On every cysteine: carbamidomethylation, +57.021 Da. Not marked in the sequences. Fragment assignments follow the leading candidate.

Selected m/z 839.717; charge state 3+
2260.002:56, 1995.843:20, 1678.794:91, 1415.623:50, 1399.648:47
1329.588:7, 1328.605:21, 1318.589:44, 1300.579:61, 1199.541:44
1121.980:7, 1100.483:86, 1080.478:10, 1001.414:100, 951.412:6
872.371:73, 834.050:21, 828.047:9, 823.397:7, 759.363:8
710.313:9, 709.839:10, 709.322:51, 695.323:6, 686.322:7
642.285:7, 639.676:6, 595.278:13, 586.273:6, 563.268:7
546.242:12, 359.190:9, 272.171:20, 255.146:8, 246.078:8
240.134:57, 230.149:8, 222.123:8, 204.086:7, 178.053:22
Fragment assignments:
| m/z | ion |
|---|---|
| 272.171 | y2 +PR |
| 546.242 | y4 +CN |
| 872.371 | y6 +YY |
| 1001.414 | y7 +E |
| 1100.483 | y8 +V |
| 1199.541 | y9 +V |
| 1328.605 | y10 +E |
| 1415.623 | y11 +S |
| 951.412 | y15 2+ |
| 2260.002 | y18 +TKE |
| 359.190 | b3 +EKT |
| 595.278 | b10 2+ |
| 1318.589 | b11 +E |
| 823.397 | b14 2+ +VVE |
| 255.146 | y2-NH3 |
| 1121.980 | y18-NH3 2+ |
| 240.134 | b2-H2O |
| 586.273 | b10-H2O 2+ |
| 1300.579 | b11-H2O |
| 1399.648 | b12-H2O |
| 230.149 | a2 |
| 834.050 | precursor-NH3 3+ |
Top candidate: EKTKEEYGHSEVVEYYCNPR, 99%
Elemental formula: C109H161N29O38S | Bonds covered: 11 of 19 | Measured neutral mass: 2516.129 Da | Order not shown by the fragments: E1-K2, K4-E5, E6-H9, C17-N18, P19-R20

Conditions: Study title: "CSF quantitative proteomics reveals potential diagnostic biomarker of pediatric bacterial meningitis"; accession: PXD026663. Taxonomy: Homo sapiens. Recorded for this sample: material: cerebrospinal fluid. Proteins were proteolysed with trypsin. MS instrument: Q Exactive. Fragment peaks have been charge-reduced to 1+ wherever their charge could be determined.